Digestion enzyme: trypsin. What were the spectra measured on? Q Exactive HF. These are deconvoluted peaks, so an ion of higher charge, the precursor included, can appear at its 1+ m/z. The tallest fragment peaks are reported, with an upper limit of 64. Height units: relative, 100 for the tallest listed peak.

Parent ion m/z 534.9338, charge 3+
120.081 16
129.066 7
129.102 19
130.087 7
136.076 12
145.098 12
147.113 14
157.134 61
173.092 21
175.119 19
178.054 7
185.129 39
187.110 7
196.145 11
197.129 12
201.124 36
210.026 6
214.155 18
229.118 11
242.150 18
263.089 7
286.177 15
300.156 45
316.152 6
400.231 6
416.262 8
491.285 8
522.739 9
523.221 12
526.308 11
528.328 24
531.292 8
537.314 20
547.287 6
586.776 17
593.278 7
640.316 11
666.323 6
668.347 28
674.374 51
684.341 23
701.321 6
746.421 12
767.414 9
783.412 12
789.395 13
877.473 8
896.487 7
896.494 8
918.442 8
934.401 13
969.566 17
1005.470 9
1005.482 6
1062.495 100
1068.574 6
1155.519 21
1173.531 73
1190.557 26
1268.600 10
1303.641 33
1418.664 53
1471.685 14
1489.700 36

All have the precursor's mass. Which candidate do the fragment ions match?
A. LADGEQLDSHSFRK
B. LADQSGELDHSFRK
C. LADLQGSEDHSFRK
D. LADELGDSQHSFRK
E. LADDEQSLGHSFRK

Result: C, LADLQGSEDHSFRK. Match counts for b and y ions: 8 for A, 10 for B, 13 for C, 8 for D and 8 for E.

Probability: 99%
Interpreted peaks: 147.113 y1; 537.314 y4; 674.374 y5; 789.395 y6; 918.442 y7; 1005.470 y8; 1062.495 y9; 1190.557 y10; 1303.641 y11; 1418.664 y12; 1489.700 y13; 185.129 b2; 300.156 b3; 129.102 y1-H2O; 130.087 y1-NH3; 1173.531 y10-NH3; 586.776 y10-H2O^2; 701.321 y12-NH3^2; 1471.685 y13-H2O; 157.134 a2; 201.124 internal DL-CO; 214.155 internal LQ-CO; 229.118 internal DL; 242.150 internal LQ; 120.081 imm(F)